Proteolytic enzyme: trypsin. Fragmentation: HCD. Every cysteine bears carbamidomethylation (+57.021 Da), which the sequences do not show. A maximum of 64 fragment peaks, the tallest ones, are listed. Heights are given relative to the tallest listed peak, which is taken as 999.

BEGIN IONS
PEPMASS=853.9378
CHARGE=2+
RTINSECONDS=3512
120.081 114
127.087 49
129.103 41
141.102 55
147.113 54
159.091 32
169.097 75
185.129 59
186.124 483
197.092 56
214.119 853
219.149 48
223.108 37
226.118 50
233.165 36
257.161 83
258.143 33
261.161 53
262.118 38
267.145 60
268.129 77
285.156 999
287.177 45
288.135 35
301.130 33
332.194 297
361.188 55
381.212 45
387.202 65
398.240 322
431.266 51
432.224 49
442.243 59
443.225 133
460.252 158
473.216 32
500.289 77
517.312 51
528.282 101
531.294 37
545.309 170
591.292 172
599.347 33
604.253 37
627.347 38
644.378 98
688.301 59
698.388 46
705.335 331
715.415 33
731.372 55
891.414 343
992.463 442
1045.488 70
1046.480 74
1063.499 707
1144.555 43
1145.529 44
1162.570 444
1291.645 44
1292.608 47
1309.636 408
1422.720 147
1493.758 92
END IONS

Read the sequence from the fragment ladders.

The precursor appears at m/z 853.9378 with charge 2+; its neutral mass is 1705.861 Da.

y fragments, read from the C-terminus, starting with one water and one proton (19.018):
y1 147.113: +128.095 = K
y3 332.194: +185.081 = a gap consistent with A + N, or G + Q
y4 460.252: +128.058 = Q
y5 591.292: +131.040 = M
y6 705.335: +114.043 = N
y7 891.414: +186.079 = W
y8 992.463: +101.049 = T
y9 1063.499: +71.036 = A
y10 1162.570: +99.071 = V
y11 1309.636: +147.066 = F
y12 1422.720: +113.084 = L/I
y13 1493.758: +71.038 = A
Last y -> MH+ (whole peptide): 213.11 = a gap consistent with G + R, or N + V

b series from the N-terminal end, starting value H+ (1.007):
b2 214.119: +213.112 = a gap consistent with G + R, or N + V
b3 285.156: +71.037 = A
b4 398.240: +113.084 = L/I
b5 545.309: +147.069 = F
b6 644.378: +99.069 = V
b7 715.415: +71.037 = A

These steps get as far as (213.112 Da)ALFVATWNMQ(185.081 Da)K, leaving the gaps open. L = Leu or Ile.

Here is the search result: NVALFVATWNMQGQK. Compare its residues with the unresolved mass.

Gap 213.112 -> NV (213.111)
Gap 185.081 -> GQ (185.080)
The whole peptide comes to 1705.861 Da, against 1705.861 measured.

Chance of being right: 99%
Peak annotations:
y1 147.113
y3 332.194
y4 460.252
y5 591.292
y6 705.335
y7 891.414
y8 992.463
y9 1063.499
y10 1162.570
y11 1309.636
y12 1422.720
y13 1493.758
b2 214.119
b3 285.156
b4 398.240
b5 545.309
b6 644.378
b7 715.415
y1-18 129.103
y2-17 258.143
y4-18 442.243
y4-17 443.225
y9-18 1045.488
y9-17 1046.480
y10-18 1144.555
y11-17 1292.608
b2-17 197.092
b3-18 267.145
b3-17 268.129
b4-17 381.212
b5-17 528.282
b6-17 627.347
b7-17 698.388
a2 186.124
a3 257.161
a5 517.312
int. AL 185.129
int. LF-28 233.165
int. LF 261.161
int. TW 288.135
int. WN 301.130
int. VALF 431.266
int. ATWN 473.216
imm. F 120.081
imm. W 159.091